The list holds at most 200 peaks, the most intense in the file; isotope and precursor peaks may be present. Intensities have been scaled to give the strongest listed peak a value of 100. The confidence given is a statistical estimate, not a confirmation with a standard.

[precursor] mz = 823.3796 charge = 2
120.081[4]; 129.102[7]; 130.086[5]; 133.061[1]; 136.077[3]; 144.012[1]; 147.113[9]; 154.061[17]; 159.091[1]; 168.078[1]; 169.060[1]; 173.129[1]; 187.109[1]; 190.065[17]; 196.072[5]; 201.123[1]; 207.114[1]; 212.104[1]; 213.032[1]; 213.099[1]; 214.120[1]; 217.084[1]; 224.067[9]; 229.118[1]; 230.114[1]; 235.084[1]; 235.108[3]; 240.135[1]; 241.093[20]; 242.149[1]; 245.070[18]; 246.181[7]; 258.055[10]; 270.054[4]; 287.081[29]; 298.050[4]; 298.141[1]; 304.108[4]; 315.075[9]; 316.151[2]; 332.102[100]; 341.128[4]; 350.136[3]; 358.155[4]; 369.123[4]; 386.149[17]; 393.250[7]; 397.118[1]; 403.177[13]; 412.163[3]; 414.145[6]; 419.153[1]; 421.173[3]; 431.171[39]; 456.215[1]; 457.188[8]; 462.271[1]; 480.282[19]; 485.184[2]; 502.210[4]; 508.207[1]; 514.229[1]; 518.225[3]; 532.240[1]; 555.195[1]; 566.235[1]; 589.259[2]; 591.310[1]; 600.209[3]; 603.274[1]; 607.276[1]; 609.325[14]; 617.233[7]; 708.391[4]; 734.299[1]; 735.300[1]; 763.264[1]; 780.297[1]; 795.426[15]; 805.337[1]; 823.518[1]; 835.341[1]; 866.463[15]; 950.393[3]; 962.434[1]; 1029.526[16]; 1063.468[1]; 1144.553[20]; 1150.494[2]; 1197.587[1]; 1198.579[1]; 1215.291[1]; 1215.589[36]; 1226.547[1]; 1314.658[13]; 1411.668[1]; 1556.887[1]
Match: [Carbamidomethyl]-C[Carbamidomethyl]NVADYASVESFVK - weak, 50%; else something unlisted - weak, 50%
Fragment annotation: 120.081 is Imm-F, 129.102 is y1-H2O, 130.086 is y1-NH3, 136.077 is Imm-Y, 147.113 is y1, 187.109 is int. SV, 190.065 is a1, 201.123 is int. VE-CO, 207.114 is int. YA-CO, 214.120 is int. NV, 217.084 is int. ES, 229.118 is int. VE, 235.108 is int. YA, 246.181 is y2, 298.141 is int. SVE-H2O, 304.108 is a2, 315.075 is b2-NH3, 316.151 is int. SVE, 332.102 is b2, 350.136 is int. ADY, 393.250 is y3, 403.177 is a3, 414.145 is b3-NH3, 421.173 is int. ADYA, 431.171 is b3, 462.271 is y4-H2O, 480.282 is y4, 485.184 is b4-NH3, 502.210 is b4, 591.310 is y5-H2O, 600.209 is b5-NH3, 609.325 is y5, 617.233 is b5, 708.391 is y6, 780.297 is b6, 795.426 is y7, 866.463 is y8, 1029.526 is y9, 1144.553 is y10, 1197.587 is y11-H2O, 1215.589 is y11, 1314.658 is y12, 1411.668 is y13-NH3

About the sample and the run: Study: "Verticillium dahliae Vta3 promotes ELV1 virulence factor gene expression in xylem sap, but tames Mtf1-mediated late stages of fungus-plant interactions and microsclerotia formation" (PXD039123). Organism of origin: Verticillium dahliae JR2. Mycelium grown 5 days in potato dextrose medium; protein extraction, GFP-Trap agarose pull-down, chloroform-methanol extraction, trypsin digest with RapiGest, StageTip cleanup; nanoLC-MS/MS on Q Exactive HF (HCD), MaxQuant/Perseus label-free analysis. Experimental condition: strain: JR2; material: mycelium; medium: potato dextrose medium; time: 5 days growth; extract: GFP-Trap pull-down eluate. Proteolytic enzyme: trypsin. Acquired on Q Exactive HF. Fragment peaks have been charge-reduced to 1+ wherever their charge could be determined.